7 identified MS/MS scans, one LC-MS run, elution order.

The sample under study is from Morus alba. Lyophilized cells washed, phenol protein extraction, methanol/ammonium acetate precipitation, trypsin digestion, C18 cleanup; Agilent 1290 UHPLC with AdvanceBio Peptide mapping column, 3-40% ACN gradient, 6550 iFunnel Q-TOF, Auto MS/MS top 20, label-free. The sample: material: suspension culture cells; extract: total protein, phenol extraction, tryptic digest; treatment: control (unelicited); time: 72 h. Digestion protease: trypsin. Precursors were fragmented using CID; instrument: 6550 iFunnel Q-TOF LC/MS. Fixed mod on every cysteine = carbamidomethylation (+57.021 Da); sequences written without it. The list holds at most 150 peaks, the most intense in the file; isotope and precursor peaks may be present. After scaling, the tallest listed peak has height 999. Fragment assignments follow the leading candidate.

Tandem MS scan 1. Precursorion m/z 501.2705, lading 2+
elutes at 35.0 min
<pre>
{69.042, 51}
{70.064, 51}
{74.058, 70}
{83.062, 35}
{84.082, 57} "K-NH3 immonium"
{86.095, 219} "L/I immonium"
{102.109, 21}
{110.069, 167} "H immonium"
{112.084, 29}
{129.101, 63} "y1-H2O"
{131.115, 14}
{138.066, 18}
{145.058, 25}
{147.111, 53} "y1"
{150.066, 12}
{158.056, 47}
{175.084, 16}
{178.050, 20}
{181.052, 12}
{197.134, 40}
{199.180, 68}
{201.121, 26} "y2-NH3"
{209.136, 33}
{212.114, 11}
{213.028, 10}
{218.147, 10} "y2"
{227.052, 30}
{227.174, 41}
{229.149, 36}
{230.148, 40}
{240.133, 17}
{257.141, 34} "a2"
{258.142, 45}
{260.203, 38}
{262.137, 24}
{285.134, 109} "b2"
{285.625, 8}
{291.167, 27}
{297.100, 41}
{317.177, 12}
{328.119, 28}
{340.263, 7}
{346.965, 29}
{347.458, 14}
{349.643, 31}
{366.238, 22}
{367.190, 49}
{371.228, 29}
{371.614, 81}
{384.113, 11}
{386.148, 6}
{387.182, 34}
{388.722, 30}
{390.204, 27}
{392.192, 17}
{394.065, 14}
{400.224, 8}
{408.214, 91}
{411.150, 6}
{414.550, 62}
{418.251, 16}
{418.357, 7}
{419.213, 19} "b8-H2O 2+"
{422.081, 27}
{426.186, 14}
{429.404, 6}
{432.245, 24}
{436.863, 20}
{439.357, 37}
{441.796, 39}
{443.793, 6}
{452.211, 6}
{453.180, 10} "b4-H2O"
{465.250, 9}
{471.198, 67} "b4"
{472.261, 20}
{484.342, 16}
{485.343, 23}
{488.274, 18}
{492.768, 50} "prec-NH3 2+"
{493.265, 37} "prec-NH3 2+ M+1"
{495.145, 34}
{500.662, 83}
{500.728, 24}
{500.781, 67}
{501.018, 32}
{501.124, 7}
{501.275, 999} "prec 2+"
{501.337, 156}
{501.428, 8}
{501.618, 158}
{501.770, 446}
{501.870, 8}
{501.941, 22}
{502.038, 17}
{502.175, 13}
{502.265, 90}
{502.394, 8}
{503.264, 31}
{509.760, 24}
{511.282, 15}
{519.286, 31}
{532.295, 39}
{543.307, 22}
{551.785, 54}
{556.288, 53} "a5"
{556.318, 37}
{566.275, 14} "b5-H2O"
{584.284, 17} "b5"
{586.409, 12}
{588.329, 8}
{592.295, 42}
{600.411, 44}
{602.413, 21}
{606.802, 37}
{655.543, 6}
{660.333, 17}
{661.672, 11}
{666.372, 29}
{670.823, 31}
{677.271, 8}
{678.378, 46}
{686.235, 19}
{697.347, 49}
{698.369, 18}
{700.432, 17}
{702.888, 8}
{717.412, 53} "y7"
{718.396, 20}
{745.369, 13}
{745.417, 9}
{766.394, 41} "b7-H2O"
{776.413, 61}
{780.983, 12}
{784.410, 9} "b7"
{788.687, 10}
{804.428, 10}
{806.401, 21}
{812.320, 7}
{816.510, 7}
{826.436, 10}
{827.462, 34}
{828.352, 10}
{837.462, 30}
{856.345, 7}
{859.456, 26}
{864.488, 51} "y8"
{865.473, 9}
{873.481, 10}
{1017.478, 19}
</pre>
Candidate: HFGEILSAK
ID confidence: highly likely, 90%
Monoisotopic mass: 1000.5342 Da | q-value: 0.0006 | Observed mass: 1000.526 Da

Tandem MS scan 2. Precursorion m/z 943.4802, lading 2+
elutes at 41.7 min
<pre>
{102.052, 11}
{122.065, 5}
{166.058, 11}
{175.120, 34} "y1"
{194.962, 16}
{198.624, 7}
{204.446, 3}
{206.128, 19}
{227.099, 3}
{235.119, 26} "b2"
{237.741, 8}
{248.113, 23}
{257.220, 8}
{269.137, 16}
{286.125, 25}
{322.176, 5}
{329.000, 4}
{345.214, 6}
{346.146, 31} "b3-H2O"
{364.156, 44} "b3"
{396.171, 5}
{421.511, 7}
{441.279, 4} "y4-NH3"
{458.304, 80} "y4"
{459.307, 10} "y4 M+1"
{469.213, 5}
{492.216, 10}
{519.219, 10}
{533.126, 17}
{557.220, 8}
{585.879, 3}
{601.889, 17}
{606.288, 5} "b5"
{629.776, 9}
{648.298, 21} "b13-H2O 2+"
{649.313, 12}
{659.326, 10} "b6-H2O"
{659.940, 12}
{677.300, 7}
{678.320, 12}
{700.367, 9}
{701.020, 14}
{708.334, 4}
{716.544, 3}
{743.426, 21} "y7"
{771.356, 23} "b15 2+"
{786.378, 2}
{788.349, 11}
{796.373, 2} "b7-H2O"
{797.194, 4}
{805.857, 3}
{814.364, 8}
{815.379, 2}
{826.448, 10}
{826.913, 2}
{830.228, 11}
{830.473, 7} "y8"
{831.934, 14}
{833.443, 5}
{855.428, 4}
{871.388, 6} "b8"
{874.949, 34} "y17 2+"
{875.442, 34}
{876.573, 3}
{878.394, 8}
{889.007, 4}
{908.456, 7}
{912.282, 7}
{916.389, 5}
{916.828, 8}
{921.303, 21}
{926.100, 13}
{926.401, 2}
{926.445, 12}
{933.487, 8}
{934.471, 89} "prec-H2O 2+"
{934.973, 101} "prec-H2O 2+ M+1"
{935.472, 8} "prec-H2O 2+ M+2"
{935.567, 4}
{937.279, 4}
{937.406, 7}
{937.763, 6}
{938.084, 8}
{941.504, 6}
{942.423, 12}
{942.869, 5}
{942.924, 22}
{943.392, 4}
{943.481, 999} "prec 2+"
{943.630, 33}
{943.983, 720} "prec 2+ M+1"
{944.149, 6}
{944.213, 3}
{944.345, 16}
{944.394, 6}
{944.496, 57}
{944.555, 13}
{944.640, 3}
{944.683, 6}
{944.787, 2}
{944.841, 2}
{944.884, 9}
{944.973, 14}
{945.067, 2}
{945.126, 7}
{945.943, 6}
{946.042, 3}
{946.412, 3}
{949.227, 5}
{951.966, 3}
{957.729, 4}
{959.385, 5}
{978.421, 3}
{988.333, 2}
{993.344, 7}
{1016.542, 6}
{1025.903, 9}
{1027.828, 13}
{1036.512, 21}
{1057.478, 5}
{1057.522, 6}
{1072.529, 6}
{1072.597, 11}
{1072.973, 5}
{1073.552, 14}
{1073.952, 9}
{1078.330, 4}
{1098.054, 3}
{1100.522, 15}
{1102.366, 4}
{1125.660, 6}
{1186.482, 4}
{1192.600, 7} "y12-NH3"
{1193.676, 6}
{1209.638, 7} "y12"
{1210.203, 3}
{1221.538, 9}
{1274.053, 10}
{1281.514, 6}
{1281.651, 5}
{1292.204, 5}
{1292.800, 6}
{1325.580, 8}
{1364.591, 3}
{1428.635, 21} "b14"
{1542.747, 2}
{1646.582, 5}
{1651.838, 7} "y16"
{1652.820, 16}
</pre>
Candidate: HPEELAHGANSGLDIAVR
ID confidence: almost certain, 99%
Monoisotopic mass: 1884.9442 Da | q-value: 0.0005 | Protein: L-ascorbate peroxidase (APX, A0A2P1EDR3) | Observed mass: 1884.946 Da

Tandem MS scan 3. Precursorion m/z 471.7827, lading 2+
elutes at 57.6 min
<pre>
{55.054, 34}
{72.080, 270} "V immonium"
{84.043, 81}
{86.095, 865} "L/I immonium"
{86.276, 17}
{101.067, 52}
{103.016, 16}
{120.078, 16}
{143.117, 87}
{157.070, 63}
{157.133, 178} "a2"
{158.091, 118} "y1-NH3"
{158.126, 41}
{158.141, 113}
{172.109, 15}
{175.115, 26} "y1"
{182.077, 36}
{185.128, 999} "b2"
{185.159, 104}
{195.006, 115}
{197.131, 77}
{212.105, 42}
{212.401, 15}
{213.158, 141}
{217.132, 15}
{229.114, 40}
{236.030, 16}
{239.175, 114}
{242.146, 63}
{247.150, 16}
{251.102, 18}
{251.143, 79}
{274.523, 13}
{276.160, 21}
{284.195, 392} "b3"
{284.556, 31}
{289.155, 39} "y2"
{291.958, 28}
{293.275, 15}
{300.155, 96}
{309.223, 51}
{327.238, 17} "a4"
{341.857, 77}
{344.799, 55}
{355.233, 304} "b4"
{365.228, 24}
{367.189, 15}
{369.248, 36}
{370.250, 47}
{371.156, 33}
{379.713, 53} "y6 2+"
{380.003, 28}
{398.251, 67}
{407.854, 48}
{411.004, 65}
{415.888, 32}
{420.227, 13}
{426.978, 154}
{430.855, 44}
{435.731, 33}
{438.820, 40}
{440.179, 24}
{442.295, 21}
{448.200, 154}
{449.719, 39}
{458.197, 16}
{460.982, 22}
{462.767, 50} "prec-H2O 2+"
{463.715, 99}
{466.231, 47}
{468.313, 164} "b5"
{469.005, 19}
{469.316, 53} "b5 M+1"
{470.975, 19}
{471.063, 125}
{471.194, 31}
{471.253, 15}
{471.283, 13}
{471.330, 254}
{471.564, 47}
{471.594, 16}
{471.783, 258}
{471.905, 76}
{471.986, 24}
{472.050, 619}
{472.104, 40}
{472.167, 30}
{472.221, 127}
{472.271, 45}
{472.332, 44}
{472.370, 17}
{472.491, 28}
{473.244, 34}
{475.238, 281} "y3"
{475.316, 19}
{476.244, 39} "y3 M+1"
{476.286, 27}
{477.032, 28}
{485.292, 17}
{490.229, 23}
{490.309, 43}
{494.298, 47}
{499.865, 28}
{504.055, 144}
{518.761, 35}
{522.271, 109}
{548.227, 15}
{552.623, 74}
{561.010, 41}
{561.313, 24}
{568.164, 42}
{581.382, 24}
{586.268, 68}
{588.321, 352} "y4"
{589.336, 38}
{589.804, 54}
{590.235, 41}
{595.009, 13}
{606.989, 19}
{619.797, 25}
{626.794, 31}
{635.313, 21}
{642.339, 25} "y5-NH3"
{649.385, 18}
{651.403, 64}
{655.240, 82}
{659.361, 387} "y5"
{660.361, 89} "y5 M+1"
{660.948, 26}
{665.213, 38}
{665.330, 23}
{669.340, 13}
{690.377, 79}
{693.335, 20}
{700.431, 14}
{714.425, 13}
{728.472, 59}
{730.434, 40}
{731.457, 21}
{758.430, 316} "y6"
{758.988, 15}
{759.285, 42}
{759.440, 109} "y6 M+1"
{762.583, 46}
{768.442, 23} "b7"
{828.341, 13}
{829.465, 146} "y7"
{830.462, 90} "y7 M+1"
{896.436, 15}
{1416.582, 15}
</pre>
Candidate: LAVALWNR
ID confidence: almost certain, 99%
Monoisotopic mass: 941.5447 Da | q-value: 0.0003 | Protein: Alpha-galactosidase (L484_011230, W9SAU4) | Observed mass: 941.551 Da

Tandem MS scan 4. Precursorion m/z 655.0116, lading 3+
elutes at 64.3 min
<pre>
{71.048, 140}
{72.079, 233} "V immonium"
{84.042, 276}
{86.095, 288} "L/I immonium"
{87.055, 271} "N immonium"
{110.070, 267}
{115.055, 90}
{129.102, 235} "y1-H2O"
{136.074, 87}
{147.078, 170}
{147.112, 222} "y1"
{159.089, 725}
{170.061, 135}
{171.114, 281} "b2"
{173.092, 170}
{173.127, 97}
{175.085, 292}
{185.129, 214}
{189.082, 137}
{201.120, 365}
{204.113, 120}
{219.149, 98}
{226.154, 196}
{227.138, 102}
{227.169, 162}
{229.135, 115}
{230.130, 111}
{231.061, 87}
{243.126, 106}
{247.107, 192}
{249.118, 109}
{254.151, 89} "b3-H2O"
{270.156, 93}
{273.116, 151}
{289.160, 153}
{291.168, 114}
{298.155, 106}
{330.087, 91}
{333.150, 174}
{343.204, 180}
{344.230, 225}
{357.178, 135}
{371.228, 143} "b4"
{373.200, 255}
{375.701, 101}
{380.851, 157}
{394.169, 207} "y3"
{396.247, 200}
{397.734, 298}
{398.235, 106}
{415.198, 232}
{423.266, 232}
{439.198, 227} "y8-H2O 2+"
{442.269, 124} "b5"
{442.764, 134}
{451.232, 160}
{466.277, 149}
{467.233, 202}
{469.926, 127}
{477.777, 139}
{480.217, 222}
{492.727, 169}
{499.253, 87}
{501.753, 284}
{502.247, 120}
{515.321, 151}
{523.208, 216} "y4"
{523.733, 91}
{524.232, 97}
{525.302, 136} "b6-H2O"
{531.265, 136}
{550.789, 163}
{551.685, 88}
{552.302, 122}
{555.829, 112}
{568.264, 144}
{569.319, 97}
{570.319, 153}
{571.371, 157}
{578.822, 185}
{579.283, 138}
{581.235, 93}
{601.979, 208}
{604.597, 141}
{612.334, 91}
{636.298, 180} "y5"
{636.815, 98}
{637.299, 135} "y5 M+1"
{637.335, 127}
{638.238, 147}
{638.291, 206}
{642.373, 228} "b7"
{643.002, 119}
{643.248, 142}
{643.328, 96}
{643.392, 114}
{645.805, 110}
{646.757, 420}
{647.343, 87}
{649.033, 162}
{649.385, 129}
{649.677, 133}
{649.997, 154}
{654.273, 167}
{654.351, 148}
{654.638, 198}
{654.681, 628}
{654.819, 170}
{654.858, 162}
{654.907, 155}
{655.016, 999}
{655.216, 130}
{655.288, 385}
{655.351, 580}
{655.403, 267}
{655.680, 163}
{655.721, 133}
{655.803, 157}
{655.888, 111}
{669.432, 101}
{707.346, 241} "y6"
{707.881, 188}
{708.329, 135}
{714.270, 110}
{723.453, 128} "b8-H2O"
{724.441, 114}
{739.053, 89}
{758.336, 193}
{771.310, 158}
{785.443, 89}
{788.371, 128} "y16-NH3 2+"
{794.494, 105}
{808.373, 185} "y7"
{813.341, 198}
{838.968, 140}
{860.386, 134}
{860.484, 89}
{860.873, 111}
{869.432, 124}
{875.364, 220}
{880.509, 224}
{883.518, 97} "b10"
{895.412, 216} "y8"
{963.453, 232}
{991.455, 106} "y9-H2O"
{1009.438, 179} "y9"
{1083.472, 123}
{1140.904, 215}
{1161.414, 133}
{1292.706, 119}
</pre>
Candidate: LGTVATVVAAANSTALECSK
ID confidence: almost certain, 99%
Monoisotopic mass: 1962.0092 Da | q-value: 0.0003 | Protein: PH domain-containing protein (L484_013293, W9R3A2) | Observed mass: 1962.013 Da

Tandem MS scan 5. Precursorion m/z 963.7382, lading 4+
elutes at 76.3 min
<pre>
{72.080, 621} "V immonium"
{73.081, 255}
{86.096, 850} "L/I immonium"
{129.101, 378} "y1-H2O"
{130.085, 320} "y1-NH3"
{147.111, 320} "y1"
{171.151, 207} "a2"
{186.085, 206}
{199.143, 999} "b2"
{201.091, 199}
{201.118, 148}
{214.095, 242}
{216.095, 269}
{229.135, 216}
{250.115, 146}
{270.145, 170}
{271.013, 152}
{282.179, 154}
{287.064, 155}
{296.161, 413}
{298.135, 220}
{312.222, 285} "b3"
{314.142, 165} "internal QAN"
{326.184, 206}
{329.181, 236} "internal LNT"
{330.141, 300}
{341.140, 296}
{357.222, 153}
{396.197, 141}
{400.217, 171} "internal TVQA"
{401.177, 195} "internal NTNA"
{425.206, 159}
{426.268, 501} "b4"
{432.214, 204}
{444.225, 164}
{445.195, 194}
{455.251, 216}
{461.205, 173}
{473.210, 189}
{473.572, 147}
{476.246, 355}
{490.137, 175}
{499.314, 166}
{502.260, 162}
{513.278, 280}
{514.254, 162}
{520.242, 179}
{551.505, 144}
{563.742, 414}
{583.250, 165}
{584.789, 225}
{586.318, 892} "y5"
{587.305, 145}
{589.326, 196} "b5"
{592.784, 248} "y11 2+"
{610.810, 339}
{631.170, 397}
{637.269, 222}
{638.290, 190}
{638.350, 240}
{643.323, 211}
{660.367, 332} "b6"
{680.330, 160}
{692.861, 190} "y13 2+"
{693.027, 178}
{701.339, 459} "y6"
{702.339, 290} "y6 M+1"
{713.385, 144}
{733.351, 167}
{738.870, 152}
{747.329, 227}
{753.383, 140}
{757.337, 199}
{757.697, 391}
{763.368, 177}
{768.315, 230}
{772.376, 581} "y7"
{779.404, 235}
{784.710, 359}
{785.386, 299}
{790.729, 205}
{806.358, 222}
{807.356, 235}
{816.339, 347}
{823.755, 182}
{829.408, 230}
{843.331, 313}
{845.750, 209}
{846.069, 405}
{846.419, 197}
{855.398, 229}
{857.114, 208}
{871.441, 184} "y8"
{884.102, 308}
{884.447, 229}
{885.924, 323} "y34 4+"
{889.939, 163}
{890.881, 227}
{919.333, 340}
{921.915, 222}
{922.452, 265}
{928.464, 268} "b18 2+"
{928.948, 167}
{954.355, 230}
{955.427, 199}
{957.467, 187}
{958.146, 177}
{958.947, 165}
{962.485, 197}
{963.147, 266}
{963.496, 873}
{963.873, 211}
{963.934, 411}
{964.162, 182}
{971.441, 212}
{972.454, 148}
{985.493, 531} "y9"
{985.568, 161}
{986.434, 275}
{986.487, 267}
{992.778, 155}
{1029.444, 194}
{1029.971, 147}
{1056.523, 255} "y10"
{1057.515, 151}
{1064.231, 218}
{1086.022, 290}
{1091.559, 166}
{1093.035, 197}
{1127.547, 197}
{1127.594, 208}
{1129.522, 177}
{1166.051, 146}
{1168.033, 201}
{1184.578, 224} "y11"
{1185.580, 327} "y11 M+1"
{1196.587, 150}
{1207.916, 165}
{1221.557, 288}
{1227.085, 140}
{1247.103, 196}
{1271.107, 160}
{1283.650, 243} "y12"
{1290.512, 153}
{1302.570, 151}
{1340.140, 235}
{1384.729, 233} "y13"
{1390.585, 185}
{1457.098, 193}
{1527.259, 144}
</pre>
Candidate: VVINYASSSVQADHLAAELNTNAVTVQANVADPDQVK
ID confidence: highly likely, 90%
Monoisotopic mass: 3850.9337 Da | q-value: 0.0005 | Protein: fructose-bisphosphate aldolase (L484_022958, W9RFS1) | Observed mass: 3850.924 Da

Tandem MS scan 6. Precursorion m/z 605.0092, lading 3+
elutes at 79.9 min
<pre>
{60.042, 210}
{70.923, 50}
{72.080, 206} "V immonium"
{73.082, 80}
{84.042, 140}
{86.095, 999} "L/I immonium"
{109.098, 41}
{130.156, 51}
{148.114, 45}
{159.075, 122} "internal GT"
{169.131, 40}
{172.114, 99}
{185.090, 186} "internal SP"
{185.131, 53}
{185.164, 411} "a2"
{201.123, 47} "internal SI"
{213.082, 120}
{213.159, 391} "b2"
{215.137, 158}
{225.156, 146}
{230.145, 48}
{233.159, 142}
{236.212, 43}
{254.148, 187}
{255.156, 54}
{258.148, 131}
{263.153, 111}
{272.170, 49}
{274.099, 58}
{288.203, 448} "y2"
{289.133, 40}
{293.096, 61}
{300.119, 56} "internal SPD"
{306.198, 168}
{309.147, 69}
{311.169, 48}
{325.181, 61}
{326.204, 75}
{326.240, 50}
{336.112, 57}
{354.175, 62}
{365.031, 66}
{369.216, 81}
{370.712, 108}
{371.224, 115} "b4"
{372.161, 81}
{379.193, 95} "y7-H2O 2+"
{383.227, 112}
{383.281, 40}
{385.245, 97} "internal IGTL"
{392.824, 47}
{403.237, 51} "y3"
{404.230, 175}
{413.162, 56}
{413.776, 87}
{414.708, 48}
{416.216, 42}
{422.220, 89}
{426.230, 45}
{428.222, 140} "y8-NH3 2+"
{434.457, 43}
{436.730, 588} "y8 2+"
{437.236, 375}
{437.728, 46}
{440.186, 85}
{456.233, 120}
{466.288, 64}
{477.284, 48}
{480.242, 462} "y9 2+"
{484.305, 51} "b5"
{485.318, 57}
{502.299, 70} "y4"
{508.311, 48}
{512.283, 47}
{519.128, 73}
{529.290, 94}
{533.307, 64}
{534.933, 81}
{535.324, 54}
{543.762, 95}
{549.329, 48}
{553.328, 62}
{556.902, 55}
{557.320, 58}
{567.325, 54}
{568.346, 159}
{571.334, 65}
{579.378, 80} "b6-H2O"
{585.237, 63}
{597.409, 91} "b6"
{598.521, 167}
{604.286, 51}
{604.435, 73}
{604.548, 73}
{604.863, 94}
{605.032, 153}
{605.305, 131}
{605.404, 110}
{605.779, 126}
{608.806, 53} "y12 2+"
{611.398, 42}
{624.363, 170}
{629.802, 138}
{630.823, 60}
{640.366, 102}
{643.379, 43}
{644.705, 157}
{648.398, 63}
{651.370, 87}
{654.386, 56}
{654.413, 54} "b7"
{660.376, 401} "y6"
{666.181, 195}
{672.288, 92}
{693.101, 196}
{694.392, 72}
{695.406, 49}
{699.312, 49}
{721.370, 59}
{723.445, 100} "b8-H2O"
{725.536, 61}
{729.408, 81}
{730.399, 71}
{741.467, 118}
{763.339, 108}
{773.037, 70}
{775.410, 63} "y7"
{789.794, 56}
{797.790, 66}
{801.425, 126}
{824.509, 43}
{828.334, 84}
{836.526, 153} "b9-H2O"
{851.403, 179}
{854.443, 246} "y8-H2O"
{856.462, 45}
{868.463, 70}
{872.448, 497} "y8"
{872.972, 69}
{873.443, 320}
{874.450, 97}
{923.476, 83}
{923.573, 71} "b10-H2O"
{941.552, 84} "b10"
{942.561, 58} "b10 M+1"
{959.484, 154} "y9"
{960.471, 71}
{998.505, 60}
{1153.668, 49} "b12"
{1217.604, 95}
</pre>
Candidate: VIGTLLGSISPDGTVDIR
ID confidence: highly likely, 90%
Monoisotopic mass: 1811.9993 Da | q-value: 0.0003 | Protein: Eukaryotic translation initiation factor 3 subunit F (L484_026379, W9RL72) | Observed mass: 1812.006 Da

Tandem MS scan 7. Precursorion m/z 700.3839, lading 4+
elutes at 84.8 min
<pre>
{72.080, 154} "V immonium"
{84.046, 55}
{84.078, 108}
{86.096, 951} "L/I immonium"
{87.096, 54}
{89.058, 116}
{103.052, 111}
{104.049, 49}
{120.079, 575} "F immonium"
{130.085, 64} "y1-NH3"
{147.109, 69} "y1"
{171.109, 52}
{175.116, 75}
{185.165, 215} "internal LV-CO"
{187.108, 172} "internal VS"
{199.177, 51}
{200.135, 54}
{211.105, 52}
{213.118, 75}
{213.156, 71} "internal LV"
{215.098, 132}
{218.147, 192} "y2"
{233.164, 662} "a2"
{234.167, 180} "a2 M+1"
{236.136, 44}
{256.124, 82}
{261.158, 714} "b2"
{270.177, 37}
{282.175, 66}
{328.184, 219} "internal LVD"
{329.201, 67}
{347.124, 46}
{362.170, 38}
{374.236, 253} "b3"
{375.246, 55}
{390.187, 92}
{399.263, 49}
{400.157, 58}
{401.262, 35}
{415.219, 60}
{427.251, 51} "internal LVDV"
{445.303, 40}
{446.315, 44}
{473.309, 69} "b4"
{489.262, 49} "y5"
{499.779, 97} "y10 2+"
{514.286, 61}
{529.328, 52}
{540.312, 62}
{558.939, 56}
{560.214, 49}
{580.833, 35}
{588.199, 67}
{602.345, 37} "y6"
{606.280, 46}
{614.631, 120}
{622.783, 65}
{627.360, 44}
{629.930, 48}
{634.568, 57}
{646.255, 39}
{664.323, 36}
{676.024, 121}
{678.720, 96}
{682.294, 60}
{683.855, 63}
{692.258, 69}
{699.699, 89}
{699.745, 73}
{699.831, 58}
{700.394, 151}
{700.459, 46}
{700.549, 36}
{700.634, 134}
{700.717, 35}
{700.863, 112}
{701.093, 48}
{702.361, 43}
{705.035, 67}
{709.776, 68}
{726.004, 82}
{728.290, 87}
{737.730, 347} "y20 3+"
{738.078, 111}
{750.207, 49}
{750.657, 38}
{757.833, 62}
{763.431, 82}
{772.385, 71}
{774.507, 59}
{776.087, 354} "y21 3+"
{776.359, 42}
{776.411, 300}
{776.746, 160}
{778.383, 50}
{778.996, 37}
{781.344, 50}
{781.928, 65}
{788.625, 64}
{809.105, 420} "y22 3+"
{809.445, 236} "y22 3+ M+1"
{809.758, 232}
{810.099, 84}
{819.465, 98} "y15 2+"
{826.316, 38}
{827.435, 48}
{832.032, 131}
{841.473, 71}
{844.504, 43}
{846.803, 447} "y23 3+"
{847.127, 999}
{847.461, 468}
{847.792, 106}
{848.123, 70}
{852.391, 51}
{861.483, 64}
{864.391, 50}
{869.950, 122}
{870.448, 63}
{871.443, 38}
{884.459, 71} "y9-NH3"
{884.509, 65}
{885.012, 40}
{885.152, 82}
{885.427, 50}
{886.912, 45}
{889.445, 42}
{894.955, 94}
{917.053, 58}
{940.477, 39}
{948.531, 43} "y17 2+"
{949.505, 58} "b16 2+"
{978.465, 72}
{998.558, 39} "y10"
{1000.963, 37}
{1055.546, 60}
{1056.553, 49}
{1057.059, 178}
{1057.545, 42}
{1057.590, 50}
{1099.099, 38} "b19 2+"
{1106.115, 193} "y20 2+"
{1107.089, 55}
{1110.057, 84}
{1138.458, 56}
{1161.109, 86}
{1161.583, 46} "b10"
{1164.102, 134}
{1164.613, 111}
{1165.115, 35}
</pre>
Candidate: FILVDVSEEEIELRKPELGIVGDAK
ID confidence: highly likely, 90%
Monoisotopic mass: 2797.5113 Da | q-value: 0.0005 | Protein: 2-hydroxyacyl-CoA lyase (L484_027106, W9S901) | Observed mass: 2797.506 Da